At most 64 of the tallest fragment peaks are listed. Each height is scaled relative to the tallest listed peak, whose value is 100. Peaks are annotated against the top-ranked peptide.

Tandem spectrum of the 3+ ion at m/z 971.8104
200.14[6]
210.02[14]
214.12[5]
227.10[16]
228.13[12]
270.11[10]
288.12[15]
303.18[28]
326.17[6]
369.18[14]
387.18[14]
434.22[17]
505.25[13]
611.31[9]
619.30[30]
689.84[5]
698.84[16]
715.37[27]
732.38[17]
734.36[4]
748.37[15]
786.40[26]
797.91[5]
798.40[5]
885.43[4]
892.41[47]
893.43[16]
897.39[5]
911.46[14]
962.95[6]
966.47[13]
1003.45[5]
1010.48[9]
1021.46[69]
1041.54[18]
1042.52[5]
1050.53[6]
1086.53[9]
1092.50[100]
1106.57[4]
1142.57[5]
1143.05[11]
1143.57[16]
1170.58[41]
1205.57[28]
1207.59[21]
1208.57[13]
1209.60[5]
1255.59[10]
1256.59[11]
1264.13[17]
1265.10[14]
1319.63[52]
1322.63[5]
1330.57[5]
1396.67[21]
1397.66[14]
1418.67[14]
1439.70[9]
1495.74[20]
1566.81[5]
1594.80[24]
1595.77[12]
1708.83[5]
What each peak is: y3 +GAR = 303.18, y4 +M = 434.22, y5 +A = 505.25, y6 +N = 619.30, y7 +L = 732.38, y8 +C[Carbamidomethyl] = 892.41, y9 +E = 1021.46, y10 +A = 1092.50, y11 +L = 1205.57, y12 +N = 1319.63, y13 +V = 1418.67, y19^2+ = 1050.53, y21^2+ +NA = 1143.05, y22^2+ +E = 1207.59, y23^2+ +L = 1264.13, b3 +GET = 288.12, b4 +V = 387.18, b9 = 885.43, b10 +R = 1041.54, b11 +E = 1170.58, b13 +PE = 1396.67, b13^2+ = 698.84, b14 +V = 1495.74, b14^2+ = 748.37, b15 +V = 1594.80, b15^2+ = 797.91, b16 +N = 1708.83, b17^2+ +L = 911.46, y9-18 = 1003.45, y23-17^2+ = 1255.59, b3-18 = 270.11, b4-18 = 369.18, b6-18 = 611.31, b13-18^2+ = 689.84, a15 = 1566.81, internal NL-28 = 200.14, internal VN = 214.12, internal EP = 227.10, internal NL = 228.13, internal PEV = 326.17
Top hit: GETVLENAAREPEVVNLAEC[Carbamidomethyl]LNAMGAR
Probability: 99%
PTMs: carbamidomethylation on C20
Elemental formula: C120H201N37O43S2
Calculated monoisotopic mass: 2912.4120 Da
Mass error: -0.9 ppm
Intensity explained: 76%
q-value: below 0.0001
Order not fixed by the main ion series: G1-T3, N7-A8, P12-E13, G25-R27

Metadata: Proteins were digested with trypsin. The measurements were made on Q Exactive.